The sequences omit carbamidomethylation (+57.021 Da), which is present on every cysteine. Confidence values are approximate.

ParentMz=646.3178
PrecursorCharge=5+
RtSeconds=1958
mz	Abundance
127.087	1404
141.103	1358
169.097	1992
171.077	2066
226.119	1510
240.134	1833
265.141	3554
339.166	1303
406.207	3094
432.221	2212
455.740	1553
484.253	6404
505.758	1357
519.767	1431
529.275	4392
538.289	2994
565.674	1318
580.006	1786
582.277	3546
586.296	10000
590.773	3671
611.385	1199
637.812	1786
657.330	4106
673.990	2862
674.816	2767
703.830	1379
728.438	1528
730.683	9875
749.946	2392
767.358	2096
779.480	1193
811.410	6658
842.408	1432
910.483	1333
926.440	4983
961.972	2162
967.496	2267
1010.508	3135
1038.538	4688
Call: DGSRGIPGAVGAP[Oxidation]GPAGGAGERGEAGPAGQAGPP[Oxidation]GSR
Match confidence: outside chance
Could also be: none in contention
Precursor neutral mass: 3226.553 Da
Assigned peaks:
  141.103 int. PA-CO
  169.097 int. PA
  171.077 int. P[Oxidation]G
  226.119 int. PGA
  265.141 y5++
  339.166 int. AP[Oxidation]GP
  406.207 b9++
  432.221 y4
  455.740 b10++
  484.253 b11++
  505.758 y11++
  519.767 b12++
  529.275 y5
  586.296 b6
  657.330 y7
  673.990 y23+++
  730.683 y25+++
  811.410 b9
  842.408 y9
  910.483 b10
  926.440 y21++
  961.972 y22++
  967.496 b11
  1010.508 y11
  1038.538 b12

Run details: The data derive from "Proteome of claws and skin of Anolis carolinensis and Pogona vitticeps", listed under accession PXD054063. The study's record names Anolis carolinensis and Pogona vitticeps. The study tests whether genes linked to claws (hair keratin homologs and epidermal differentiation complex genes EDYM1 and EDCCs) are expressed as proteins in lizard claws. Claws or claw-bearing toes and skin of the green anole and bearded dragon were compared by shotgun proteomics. Tissue lysed in urea/thiourea/CHAPSO/DTT at 70 °C, homogenized, reduced, alkylated, SP3 bead cleanup, trypsin/LysC digestion, SPE; nano-LC Ultimate 3000 with Orbitrap Exploris 480 and FAIMS. Recorded for this sample: material: back skin. Proteolytic enzyme: trypsin. Data were collected with HCD fragmentation on Orbitrap Exploris 480.